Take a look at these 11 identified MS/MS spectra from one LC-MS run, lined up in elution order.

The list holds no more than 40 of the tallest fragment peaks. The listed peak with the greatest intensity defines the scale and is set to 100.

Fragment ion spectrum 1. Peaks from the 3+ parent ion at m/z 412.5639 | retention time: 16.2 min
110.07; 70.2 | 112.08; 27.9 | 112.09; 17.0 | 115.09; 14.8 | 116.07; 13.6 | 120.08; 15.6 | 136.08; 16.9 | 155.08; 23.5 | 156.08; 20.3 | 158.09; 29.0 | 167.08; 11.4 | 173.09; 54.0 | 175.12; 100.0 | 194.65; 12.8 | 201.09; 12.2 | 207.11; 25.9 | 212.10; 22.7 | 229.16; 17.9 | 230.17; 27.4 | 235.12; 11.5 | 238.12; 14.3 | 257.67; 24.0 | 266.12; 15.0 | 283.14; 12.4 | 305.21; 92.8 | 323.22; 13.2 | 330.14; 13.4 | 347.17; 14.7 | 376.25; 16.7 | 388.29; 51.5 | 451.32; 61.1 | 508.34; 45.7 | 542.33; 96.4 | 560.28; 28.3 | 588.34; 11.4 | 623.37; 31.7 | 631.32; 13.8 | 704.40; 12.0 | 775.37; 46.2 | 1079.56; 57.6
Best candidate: [TMTpro]-RGSAGGVGDR [0.99]
Calculated mass: 1234.6703 Da
Intensity explained: 30%
Fragment ions:
110.07; 70.2 "n/a" | 112.08; 27.9 "n/a" | 112.09; 17.0 "imm R-NH3" | 115.09; 14.8 "n/a" | 116.07; 13.6 "n/a" | 120.08; 15.6 "n/a" | 136.08; 16.9 "n/a" | 155.08; 23.5 "n/a" | 156.08; 20.3 "n/a" | 158.09; 29.0 "y1-NH3" | 167.08; 11.4 "n/a" | 173.09; 54.0 "n/a" | 175.12; 100.0 "y1" | 194.65; 12.8 "n/a" | 201.09; 12.2 "n/a" | 207.11; 25.9 "n/a" | 212.10; 22.7 "n/a" | 229.16; 17.9 "n/a" | 230.17; 27.4 "n/a" | 235.12; 11.5 "n/a" | 238.12; 14.3 "n/a" | 257.67; 24.0 "n/a" | 266.12; 15.0 "n/a" | 283.14; 12.4 "n/a" | 305.21; 92.8 "cleaved tag" | 323.22; 13.2 "n/a" | 330.14; 13.4 "y3-NH3" | 347.17; 14.7 "y3" | 376.25; 16.7 "n/a" | 388.29; 51.5 "n/a" | 451.32; 61.1 "n/a" | 508.34; 45.7 "n/a" | 542.33; 96.4 "n/a" | 560.28; 28.3 "y6" | 588.34; 11.4 "b3-NH3" | 623.37; 31.7 "n/a" | 631.32; 13.8 "y7" | 704.40; 12.0 "n/a" | 775.37; 46.2 "y9" | 1079.56; 57.6 "n/a"

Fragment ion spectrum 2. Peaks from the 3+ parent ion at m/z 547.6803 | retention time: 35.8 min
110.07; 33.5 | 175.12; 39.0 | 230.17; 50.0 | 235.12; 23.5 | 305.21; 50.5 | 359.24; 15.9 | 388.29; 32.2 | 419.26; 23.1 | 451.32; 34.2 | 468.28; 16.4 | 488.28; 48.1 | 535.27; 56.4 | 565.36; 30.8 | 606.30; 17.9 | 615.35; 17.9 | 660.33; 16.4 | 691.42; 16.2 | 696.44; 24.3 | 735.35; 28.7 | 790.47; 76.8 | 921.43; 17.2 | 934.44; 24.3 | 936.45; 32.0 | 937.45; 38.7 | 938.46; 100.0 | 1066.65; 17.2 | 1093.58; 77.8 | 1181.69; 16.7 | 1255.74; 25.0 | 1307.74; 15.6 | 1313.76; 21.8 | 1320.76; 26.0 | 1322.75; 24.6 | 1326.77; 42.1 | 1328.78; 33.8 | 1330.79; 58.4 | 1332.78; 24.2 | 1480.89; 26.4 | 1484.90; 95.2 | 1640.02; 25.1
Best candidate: [TMTpro]-NK[TMTpro]PQGGK[TMTpro] [0.90]
Calculated mass: 1640.0191 Da
Intensity explained: 15%
Fragment ions:
110.07; 33.5 "n/a" | 175.12; 39.0 "n/a" | 230.17; 50.0 "n/a" | 235.12; 23.5 "n/a" | 305.21; 50.5 "cleaved tag" | 359.24; 15.9 "n/a" | 388.29; 32.2 "n/a" | 419.26; 23.1 "b1" | 451.32; 34.2 "y1" | 468.28; 16.4 "n/a" | 488.28; 48.1 "n/a" | 535.27; 56.4 "n/a" | 565.36; 30.8 "y3" | 606.30; 17.9 "n/a" | 615.35; 17.9 "n/a" | 660.33; 16.4 "n/a" | 691.42; 16.2 "n/a" | 696.44; 24.3 "n/a" | 735.35; 28.7 "n/a" | 790.47; 76.8 "y5" | 921.43; 17.2 "n/a" | 934.44; 24.3 "n/a" | 936.45; 32.0 "n/a" | 937.45; 38.7 "n/a" | 938.46; 100.0 "n/a" | 1066.65; 17.2 "n/a" | 1093.58; 77.8 "n/a" | 1181.69; 16.7 "n/a" | 1255.74; 25.0 "n/a" | 1307.74; 15.6 "n/a" | 1313.76; 21.8 "n/a" | 1320.76; 26.0 "n/a" | 1322.75; 24.6 "n/a" | 1326.77; 42.1 "n/a" | 1328.78; 33.8 "n/a" | 1330.79; 58.4 "n/a" | 1332.78; 24.2 "n/a" | 1480.89; 26.4 "n/a" | 1484.90; 95.2 "n/a" | 1640.02; 25.1 "n/a"
Apparently also in the isolation window: [TMTpro]-EGDELAR [z=2] - y1 (175.12), y3 (359.24), y4 (488.28), b3 (606.30), y6 (660.33), b4 (735.35)

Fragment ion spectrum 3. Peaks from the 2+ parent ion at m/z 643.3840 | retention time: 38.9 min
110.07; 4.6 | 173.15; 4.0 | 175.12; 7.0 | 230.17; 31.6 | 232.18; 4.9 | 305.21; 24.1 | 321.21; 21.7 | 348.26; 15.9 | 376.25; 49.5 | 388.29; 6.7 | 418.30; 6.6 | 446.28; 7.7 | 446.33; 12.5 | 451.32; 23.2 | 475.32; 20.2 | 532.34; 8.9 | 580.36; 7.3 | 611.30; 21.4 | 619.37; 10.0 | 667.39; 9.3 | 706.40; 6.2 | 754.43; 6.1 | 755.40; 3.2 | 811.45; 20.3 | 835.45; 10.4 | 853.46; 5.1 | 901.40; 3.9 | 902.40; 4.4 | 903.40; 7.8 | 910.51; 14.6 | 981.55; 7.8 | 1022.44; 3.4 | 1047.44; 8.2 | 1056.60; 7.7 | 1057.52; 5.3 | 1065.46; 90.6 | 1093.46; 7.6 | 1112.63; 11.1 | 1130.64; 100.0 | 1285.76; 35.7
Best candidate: [TMTpro]-AVGSSEK[TMTpro] [0.99]
Calculated mass: 1284.7535 Da
Intensity explained: 40%
Fragment ions:
110.07; 4.6 "n/a" | 173.15; 4.0 "n/a" | 175.12; 7.0 "n/a" | 230.17; 31.6 "n/a" | 232.18; 4.9 "n/a" | 305.21; 24.1 "cleaved tag" | 321.21; 21.7 "n/a" | 348.26; 15.9 "a1" | 376.25; 49.5 "b1" | 388.29; 6.7 "n/a" | 418.30; 6.6 "n/a" | 446.28; 7.7 "n/a" | 446.33; 12.5 "n/a" | 451.32; 23.2 "y1" | 475.32; 20.2 "b2" | 532.34; 8.9 "b3" | 580.36; 7.3 "y2" | 611.30; 21.4 "n/a" | 619.37; 10.0 "b4" | 667.39; 9.3 "y3" | 706.40; 6.2 "b5" | 754.43; 6.1 "y4" | 755.40; 3.2 "n/a" | 811.45; 20.3 "y5" | 835.45; 10.4 "b6" | 853.46; 5.1 "n/a" | 901.40; 3.9 "n/a" | 902.40; 4.4 "n/a" | 903.40; 7.8 "n/a" | 910.51; 14.6 "y6" | 981.55; 7.8 "n/a" | 1022.44; 3.4 "n/a" | 1047.44; 8.2 "n/a" | 1056.60; 7.7 "n/a" | 1057.52; 5.3 "n/a" | 1065.46; 90.6 "n/a" | 1093.46; 7.6 "n/a" | 1112.63; 11.1 "n/a" | 1130.64; 100.0 "n/a" | 1285.76; 35.7 "p"

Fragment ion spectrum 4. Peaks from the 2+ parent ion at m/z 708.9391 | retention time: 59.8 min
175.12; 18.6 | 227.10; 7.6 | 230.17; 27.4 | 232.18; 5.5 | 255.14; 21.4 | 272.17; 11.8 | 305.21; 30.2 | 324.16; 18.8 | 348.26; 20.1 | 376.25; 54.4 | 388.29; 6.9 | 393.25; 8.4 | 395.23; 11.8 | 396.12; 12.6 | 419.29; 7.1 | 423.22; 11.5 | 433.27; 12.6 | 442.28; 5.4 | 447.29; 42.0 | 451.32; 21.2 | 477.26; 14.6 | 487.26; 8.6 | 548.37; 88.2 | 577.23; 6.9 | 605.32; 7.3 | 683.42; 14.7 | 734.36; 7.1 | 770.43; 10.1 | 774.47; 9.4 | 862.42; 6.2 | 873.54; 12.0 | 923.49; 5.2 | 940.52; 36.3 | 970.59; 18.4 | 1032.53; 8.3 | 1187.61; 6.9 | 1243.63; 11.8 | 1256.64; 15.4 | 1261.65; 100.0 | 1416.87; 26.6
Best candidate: [TMTpro]-AAPPEVPK[TMTpro] [0.99]
Calculated mass: 1415.8633 Da
Intensity explained: 47%
Fragment ions:
175.12; 18.6 "n/a" | 227.10; 7.6 "n/a" | 230.17; 27.4 "n/a" | 232.18; 5.5 "n/a" | 255.14; 21.4 "n/a" | 272.17; 11.8 "n/a" | 305.21; 30.2 "cleaved tag" | 324.16; 18.8 "int. PPE" | 348.26; 20.1 "a1" | 376.25; 54.4 "b1" | 388.29; 6.9 "n/a" | 393.25; 8.4 "n/a" | 395.23; 11.8 "n/a" | 396.12; 12.6 "n/a" | 419.29; 7.1 "a2" | 423.22; 11.5 "int. PPEV" | 433.27; 12.6 "n/a" | 442.28; 5.4 "n/a" | 447.29; 42.0 "b2" | 451.32; 21.2 "y1" | 477.26; 14.6 "n/a" | 487.26; 8.6 "n/a" | 548.37; 88.2 "y2" | 577.23; 6.9 "n/a" | 605.32; 7.3 "n/a" | 683.42; 14.7 "n/a" | 734.36; 7.1 "n/a" | 770.43; 10.1 "b5" | 774.47; 9.4 "n/a" | 862.42; 6.2 "n/a" | 873.54; 12.0 "y5" | 923.49; 5.2 "n/a" | 940.52; 36.3 "n/a" | 970.59; 18.4 "y6" | 1032.53; 8.3 "n/a" | 1187.61; 6.9 "n/a" | 1243.63; 11.8 "n/a" | 1256.64; 15.4 "n/a" | 1261.65; 100.0 "n/a" | 1416.87; 26.6 "p"

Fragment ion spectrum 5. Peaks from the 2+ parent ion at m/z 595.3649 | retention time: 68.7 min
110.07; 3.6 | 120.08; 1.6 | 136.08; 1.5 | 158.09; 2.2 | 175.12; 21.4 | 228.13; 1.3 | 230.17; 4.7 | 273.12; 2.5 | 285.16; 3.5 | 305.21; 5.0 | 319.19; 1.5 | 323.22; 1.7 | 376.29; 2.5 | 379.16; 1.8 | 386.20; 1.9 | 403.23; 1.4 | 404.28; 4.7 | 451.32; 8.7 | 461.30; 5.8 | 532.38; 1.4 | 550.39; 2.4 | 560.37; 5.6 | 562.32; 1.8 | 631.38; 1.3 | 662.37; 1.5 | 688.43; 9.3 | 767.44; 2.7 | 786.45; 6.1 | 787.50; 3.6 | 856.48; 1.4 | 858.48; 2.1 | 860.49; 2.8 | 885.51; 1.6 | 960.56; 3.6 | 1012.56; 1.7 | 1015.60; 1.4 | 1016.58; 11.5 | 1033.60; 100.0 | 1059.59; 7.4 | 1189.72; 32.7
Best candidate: [TMTpro]-VGVQVLDR [0.99]
Calculated mass: 1188.7151 Da
Intensity explained: 40%
Fragment ions:
110.07; 3.6 "n/a" | 120.08; 1.6 "n/a" | 136.08; 1.5 "n/a" | 158.09; 2.2 "y1-NH3" | 175.12; 21.4 "y1" | 228.13; 1.3 "n/a" | 230.17; 4.7 "n/a" | 273.12; 2.5 "y2-NH3" | 285.16; 3.5 "int. GVQ" | 305.21; 5.0 "cleaved tag" | 319.19; 1.5 "n/a" | 323.22; 1.7 "n/a" | 376.29; 2.5 "a1" | 379.16; 1.8 "n/a" | 386.20; 1.9 "y3-NH3" | 403.23; 1.4 "y3" | 404.28; 4.7 "b1" | 451.32; 8.7 "n/a" | 461.30; 5.8 "b2" | 532.38; 1.4 "a3" | 550.39; 2.4 "n/a" | 560.37; 5.6 "b3" | 562.32; 1.8 "n/a" | 631.38; 1.3 "n/a" | 662.37; 1.5 "n/a" | 688.43; 9.3 "b4" | 767.44; 2.7 "n/a" | 786.45; 6.1 "y7" | 787.50; 3.6 "b5" | 856.48; 1.4 "n/a" | 858.48; 2.1 "n/a" | 860.49; 2.8 "n/a" | 885.51; 1.6 "n/a" | 960.56; 3.6 "n/a" | 1012.56; 1.7 "n/a" | 1015.60; 1.4 "b7" | 1016.58; 11.5 "n/a" | 1033.60; 100.0 "n/a" | 1059.59; 7.4 "n/a" | 1189.72; 32.7 "p"

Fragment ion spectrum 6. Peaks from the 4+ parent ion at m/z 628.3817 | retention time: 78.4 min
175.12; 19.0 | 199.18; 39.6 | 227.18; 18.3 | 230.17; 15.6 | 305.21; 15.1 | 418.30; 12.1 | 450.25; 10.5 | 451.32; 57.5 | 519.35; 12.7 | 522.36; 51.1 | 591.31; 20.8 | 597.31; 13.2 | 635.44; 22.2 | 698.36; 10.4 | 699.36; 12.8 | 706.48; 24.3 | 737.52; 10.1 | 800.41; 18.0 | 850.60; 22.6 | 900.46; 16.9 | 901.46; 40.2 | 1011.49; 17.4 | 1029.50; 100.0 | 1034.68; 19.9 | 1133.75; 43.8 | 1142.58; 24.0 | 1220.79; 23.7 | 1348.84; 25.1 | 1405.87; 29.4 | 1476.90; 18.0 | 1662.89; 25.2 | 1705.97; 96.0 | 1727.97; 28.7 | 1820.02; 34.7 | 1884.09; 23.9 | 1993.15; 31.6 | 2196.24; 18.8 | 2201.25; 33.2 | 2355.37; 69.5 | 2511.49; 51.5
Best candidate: [TMTpro]-K[TMTpro]LPSVSQGANDVALAK[TMTpro] [0.99]
Calculated mass: 2509.5050 Da
Intensity explained: 39%
Fragment ions:
175.12; 19.0 "n/a" | 199.18; 39.6 "n/a" | 227.18; 18.3 "n/a" | 230.17; 15.6 "n/a" | 305.21; 15.1 "cleaved tag" | 418.30; 12.1 "n/a" | 450.25; 10.5 "n/a" | 451.32; 57.5 "y1" | 519.35; 12.7 "n/a" | 522.36; 51.1 "y2" | 591.31; 20.8 "n/a" | 597.31; 13.2 "n/a" | 635.44; 22.2 "y3" | 698.36; 10.4 "n/a" | 699.36; 12.8 "n/a" | 706.48; 24.3 "y4" | 737.52; 10.1 "b1" | 800.41; 18.0 "n/a" | 850.60; 22.6 "b2" | 900.46; 16.9 "n/a" | 901.46; 40.2 "n/a" | 1011.49; 17.4 "n/a" | 1029.50; 100.0 "n/a" | 1034.68; 19.9 "b4" | 1133.75; 43.8 "b5" | 1142.58; 24.0 "n/a" | 1220.79; 23.7 "b6" | 1348.84; 25.1 "b7" | 1405.87; 29.4 "b8" | 1476.90; 18.0 "b9" | 1662.89; 25.2 "n/a" | 1705.97; 96.0 "b11" | 1727.97; 28.7 "n/a" | 1820.02; 34.7 "n/a" | 1884.09; 23.9 "n/a" | 1993.15; 31.6 "n/a" | 2196.24; 18.8 "n/a" | 2201.25; 33.2 "n/a" | 2355.37; 69.5 "n/a" | 2511.49; 51.5 "n/a"

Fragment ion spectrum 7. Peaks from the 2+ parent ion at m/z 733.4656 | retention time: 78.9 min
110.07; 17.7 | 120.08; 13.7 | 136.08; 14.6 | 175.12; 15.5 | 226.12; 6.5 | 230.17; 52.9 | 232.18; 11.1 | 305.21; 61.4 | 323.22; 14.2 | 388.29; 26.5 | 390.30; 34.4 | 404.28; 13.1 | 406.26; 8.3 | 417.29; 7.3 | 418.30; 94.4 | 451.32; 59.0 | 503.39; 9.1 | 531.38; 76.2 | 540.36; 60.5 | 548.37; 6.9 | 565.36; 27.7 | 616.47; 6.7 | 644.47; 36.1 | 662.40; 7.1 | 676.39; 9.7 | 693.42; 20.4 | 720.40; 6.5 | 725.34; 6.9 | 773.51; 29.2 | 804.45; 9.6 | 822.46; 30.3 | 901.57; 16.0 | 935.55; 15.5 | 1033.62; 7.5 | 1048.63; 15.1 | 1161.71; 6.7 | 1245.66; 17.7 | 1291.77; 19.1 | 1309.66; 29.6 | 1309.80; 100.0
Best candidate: [TMTpro]-LLIEQNK[TMTpro] [0.99]
Calculated mass: 1464.9161 Da
Intensity explained: 54%
Fragment ions:
110.07; 17.7 "n/a" | 120.08; 13.7 "n/a" | 136.08; 14.6 "n/a" | 175.12; 15.5 "n/a" | 226.12; 6.5 "n/a" | 230.17; 52.9 "n/a" | 232.18; 11.1 "n/a" | 305.21; 61.4 "cleaved tag" | 323.22; 14.2 "n/a" | 388.29; 26.5 "n/a" | 390.30; 34.4 "a1" | 404.28; 13.1 "n/a" | 406.26; 8.3 "n/a" | 417.29; 7.3 "n/a" | 418.30; 94.4 "b1" | 451.32; 59.0 "y1" | 503.39; 9.1 "a2" | 531.38; 76.2 "b2" | 540.36; 60.5 "n/a" | 548.37; 6.9 "n/a" | 565.36; 27.7 "y2" | 616.47; 6.7 "a3" | 644.47; 36.1 "b3" | 662.40; 7.1 "n/a" | 676.39; 9.7 "y3-NH3" | 693.42; 20.4 "y3" | 720.40; 6.5 "n/a" | 725.34; 6.9 "n/a" | 773.51; 29.2 "b4" | 804.45; 9.6 "y4-H2O" | 822.46; 30.3 "y4" | 901.57; 16.0 "b5" | 935.55; 15.5 "y5" | 1033.62; 7.5 "n/a" | 1048.63; 15.1 "y6" | 1161.71; 6.7 "n/a" | 1245.66; 17.7 "n/a" | 1291.77; 19.1 "n/a" | 1309.66; 29.6 "n/a" | 1309.80; 100.0 "n/a"

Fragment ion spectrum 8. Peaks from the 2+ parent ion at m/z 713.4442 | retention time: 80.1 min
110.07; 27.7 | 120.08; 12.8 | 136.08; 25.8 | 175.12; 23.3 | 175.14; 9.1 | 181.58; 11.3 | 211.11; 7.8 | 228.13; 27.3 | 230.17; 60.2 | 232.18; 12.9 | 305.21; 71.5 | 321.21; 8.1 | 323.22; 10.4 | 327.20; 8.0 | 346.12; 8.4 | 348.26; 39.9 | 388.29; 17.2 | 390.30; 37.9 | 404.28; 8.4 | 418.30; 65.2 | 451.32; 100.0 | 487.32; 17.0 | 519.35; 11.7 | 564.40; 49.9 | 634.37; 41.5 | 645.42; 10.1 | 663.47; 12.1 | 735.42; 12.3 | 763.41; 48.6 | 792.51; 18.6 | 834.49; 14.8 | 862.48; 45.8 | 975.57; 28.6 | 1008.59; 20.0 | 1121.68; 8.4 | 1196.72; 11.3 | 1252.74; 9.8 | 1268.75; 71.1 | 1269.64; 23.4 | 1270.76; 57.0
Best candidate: [TMTpro]-ITDEVLK[TMTpro] [0.99]
Calculated mass: 1424.8736 Da
Intensity explained: 53%
Fragment ions:
110.07; 27.7 "n/a" | 120.08; 12.8 "n/a" | 136.08; 25.8 "n/a" | 175.12; 23.3 "n/a" | 175.14; 9.1 "n/a" | 181.58; 11.3 "n/a" | 211.11; 7.8 "n/a" | 228.13; 27.3 "n/a" | 230.17; 60.2 "n/a" | 232.18; 12.9 "n/a" | 305.21; 71.5 "cleaved tag" | 321.21; 8.1 "n/a" | 323.22; 10.4 "n/a" | 327.20; 8.0 "n/a" | 346.12; 8.4 "int. TDE" | 348.26; 39.9 "n/a" | 388.29; 17.2 "n/a" | 390.30; 37.9 "a1" | 404.28; 8.4 "n/a" | 418.30; 65.2 "b1" | 451.32; 100.0 "y1" | 487.32; 17.0 "n/a" | 519.35; 11.7 "b2" | 564.40; 49.9 "y2" | 634.37; 41.5 "b3" | 645.42; 10.1 "n/a" | 663.47; 12.1 "y3" | 735.42; 12.3 "a4" | 763.41; 48.6 "b4" | 792.51; 18.6 "y4" | 834.49; 14.8 "a5" | 862.48; 45.8 "b5" | 975.57; 28.6 "b6" | 1008.59; 20.0 "y6" | 1121.68; 8.4 "n/a" | 1196.72; 11.3 "n/a" | 1252.74; 9.8 "n/a" | 1268.75; 71.1 "n/a" | 1269.64; 23.4 "n/a" | 1270.76; 57.0 "n/a"

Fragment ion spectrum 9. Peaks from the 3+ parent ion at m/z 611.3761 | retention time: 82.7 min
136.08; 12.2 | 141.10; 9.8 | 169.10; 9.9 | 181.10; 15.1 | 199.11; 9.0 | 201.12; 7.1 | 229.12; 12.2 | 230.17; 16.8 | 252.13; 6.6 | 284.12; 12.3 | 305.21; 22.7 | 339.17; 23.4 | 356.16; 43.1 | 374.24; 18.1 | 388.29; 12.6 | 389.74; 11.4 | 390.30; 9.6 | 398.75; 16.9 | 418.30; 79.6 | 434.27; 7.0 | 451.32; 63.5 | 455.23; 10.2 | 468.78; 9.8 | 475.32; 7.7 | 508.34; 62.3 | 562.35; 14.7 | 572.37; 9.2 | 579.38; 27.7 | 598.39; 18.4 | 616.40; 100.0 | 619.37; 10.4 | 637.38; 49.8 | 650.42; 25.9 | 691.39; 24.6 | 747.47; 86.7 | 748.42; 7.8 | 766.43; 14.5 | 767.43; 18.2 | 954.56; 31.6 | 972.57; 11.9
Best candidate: [TMTpro]-LPTPTASLPAQK[TMTpro] [0.99]
Calculated mass: 1831.1064 Da
Intensity explained: 58%
Fragment ions:
136.08; 12.2 "n/a" | 141.10; 9.8 "int. PA-CO" | 169.10; 9.9 "int. PA" | 181.10; 15.1 "int. PT-H2O" | 199.11; 9.0 "int. PT" | 201.12; 7.1 "int. SL" | 229.12; 12.2 "n/a" | 230.17; 16.8 "n/a" | 252.13; 6.6 "n/a" | 284.12; 12.3 "n/a" | 305.21; 22.7 "cleaved tag" | 339.17; 23.4 "n/a" | 356.16; 43.1 "n/a" | 374.24; 18.1 "y4^2+" | 388.29; 12.6 "n/a" | 389.74; 11.4 "n/a" | 390.30; 9.6 "a1" | 398.75; 16.9 "n/a" | 418.30; 79.6 "b1" | 434.27; 7.0 "n/a" | 451.32; 63.5 "y1" | 455.23; 10.2 "n/a" | 468.78; 9.8 "n/a" | 475.32; 7.7 "n/a" | 508.34; 62.3 "n/a" | 562.35; 14.7 "y2-NH3" | 572.37; 9.2 "n/a" | 579.38; 27.7 "y2" | 598.39; 18.4 "b3-H2O" | 616.40; 100.0 "b3" | 619.37; 10.4 "n/a" | 637.38; 49.8 "n/a" | 650.42; 25.9 "y3" | 691.39; 24.6 "n/a" | 747.47; 86.7 "y4" | 748.42; 7.8 "n/a" | 766.43; 14.5 "n/a" | 767.43; 18.2 "n/a" | 954.56; 31.6 "b7-H2O" | 972.57; 11.9 "b7"

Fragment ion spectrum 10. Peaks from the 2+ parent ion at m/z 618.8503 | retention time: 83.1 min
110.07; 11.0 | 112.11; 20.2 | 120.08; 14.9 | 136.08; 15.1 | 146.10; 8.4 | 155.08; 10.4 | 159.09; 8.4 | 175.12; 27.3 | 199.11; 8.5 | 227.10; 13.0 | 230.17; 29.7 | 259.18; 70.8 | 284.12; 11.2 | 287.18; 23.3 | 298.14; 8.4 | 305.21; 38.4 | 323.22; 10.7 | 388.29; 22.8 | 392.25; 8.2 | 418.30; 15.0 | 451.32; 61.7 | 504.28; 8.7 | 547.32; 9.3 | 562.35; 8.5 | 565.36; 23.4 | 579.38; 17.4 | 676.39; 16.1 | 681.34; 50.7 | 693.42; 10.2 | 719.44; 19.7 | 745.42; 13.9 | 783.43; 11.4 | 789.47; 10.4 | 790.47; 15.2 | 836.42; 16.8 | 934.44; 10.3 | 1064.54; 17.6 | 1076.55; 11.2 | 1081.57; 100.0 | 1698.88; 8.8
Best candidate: [TMTpro]-LWEESLR [0.90]
Calculated mass: 1235.6835 Da
Intensity explained: 12%
Fragment ions:
110.07; 11.0 "n/a" | 112.11; 20.2 "n/a" | 120.08; 14.9 "n/a" | 136.08; 15.1 "n/a" | 146.10; 8.4 "n/a" | 155.08; 10.4 "n/a" | 159.09; 8.4 "imm W" | 175.12; 27.3 "y1" | 199.11; 8.5 "n/a" | 227.10; 13.0 "n/a" | 230.17; 29.7 "n/a" | 259.18; 70.8 "n/a" | 284.12; 11.2 "n/a" | 287.18; 23.3 "n/a" | 298.14; 8.4 "n/a" | 305.21; 38.4 "cleaved tag" | 323.22; 10.7 "n/a" | 388.29; 22.8 "n/a" | 392.25; 8.2 "n/a" | 418.30; 15.0 "b1" | 451.32; 61.7 "n/a" | 504.28; 8.7 "y4" | 547.32; 9.3 "n/a" | 562.35; 8.5 "n/a" | 565.36; 23.4 "n/a" | 579.38; 17.4 "n/a" | 676.39; 16.1 "n/a" | 681.34; 50.7 "n/a" | 693.42; 10.2 "n/a" | 719.44; 19.7 "n/a" | 745.42; 13.9 "n/a" | 783.43; 11.4 "n/a" | 789.47; 10.4 "n/a" | 790.47; 15.2 "n/a" | 836.42; 16.8 "n/a" | 934.44; 10.3 "n/a" | 1064.54; 17.6 "n/a" | 1076.55; 11.2 "n/a" | 1081.57; 100.0 "n/a" | 1698.88; 8.8 "n/a"

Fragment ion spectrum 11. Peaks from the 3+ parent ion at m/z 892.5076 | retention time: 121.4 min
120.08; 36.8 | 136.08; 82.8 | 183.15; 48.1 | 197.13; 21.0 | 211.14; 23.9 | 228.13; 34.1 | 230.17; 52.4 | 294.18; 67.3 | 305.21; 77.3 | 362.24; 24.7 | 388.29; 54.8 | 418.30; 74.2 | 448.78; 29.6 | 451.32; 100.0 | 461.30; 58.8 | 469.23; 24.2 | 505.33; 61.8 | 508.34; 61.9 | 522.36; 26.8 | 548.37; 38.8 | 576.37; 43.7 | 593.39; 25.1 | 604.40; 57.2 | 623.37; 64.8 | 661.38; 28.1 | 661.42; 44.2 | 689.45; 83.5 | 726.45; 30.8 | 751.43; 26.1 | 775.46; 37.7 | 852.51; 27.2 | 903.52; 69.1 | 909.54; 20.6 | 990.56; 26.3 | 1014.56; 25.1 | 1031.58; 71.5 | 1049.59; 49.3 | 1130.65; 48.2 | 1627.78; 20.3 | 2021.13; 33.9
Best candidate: [TMTpro]-GVPPAVALLDFATEPYHAAK[TMTpro] [0.90]
Calculated mass: 2674.4980 Da
Intensity explained: 36%
Fragment ions:
120.08; 36.8 "imm F" | 136.08; 82.8 "imm Y" | 183.15; 48.1 "n/a" | 197.13; 21.0 "n/a" | 211.14; 23.9 "n/a" | 228.13; 34.1 "n/a" | 230.17; 52.4 "n/a" | 294.18; 67.3 "int. VPP" | 305.21; 77.3 "cleaved tag" | 362.24; 24.7 "b1" | 388.29; 54.8 "n/a" | 418.30; 74.2 "n/a" | 448.78; 29.6 "n/a" | 451.32; 100.0 "y1" | 461.30; 58.8 "b2" | 469.23; 24.2 "n/a" | 505.33; 61.8 "y2-NH3" | 508.34; 61.9 "n/a" | 522.36; 26.8 "y2" | 548.37; 38.8 "n/a" | 576.37; 43.7 "y3-NH3" | 593.39; 25.1 "y3" | 604.40; 57.2 "n/a" | 623.37; 64.8 "n/a" | 661.38; 28.1 "n/a" | 661.42; 44.2 "n/a" | 689.45; 83.5 "n/a" | 726.45; 30.8 "b5" | 751.43; 26.1 "n/a" | 775.46; 37.7 "n/a" | 852.51; 27.2 "n/a" | 903.52; 69.1 "n/a" | 909.54; 20.6 "n/a" | 990.56; 26.3 "y6" | 1014.56; 25.1 "n/a" | 1031.58; 71.5 "n/a" | 1049.59; 49.3 "n/a" | 1130.65; 48.2 "n/a" | 1627.78; 20.3 "n/a" | 2021.13; 33.9 "n/a"

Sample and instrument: Sample source (organism): Mus musculus. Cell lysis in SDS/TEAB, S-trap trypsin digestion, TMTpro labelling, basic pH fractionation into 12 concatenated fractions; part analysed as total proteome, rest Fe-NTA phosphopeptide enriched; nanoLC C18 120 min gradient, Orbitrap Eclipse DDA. Sample conditions: material: chondrocytes; extract: total protein (unenriched); fraction: 04. The digesting enzyme was trypsin.